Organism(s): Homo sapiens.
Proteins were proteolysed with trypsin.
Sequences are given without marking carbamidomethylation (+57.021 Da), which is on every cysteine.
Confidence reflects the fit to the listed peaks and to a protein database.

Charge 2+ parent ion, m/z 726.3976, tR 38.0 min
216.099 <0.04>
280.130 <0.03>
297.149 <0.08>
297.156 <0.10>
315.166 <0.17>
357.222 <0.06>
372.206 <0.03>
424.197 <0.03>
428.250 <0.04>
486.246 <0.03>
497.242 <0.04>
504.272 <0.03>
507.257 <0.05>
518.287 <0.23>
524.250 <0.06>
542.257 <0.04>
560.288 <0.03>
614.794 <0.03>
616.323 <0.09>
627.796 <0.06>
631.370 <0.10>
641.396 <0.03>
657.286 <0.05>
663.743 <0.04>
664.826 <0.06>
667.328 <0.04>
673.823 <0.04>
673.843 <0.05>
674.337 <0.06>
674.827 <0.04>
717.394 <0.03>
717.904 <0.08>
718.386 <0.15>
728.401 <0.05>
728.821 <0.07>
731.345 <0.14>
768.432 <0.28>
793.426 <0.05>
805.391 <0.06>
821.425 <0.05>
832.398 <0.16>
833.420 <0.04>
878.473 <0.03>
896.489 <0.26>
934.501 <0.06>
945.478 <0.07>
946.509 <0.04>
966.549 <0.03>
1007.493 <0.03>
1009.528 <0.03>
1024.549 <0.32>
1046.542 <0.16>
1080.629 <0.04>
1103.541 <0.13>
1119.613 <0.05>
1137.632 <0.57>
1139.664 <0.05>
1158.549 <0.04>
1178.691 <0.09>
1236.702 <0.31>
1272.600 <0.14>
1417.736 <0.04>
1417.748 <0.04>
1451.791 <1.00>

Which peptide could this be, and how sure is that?
#1 NTVLQQHLETLR	0.99

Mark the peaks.
216.099 → b2
297.156 → b3-H2O
315.166 → b3
428.250 → b4
504.272 → y8-NH3^2+
518.287 → y4
631.370 → y5
667.328 → b6-NH3
717.394 → precursor-H2O^2+
768.432 → y6
793.426 → a7
821.425 → b7
878.473 → y7-H2O
896.489 → y7
934.501 → b8
1024.549 → y8
1119.613 → y9-H2O
1137.632 → y9
1236.702 → y10
1451.791 → precursor

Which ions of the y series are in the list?
y4, y5, y6, y7, y8, y9 and y10.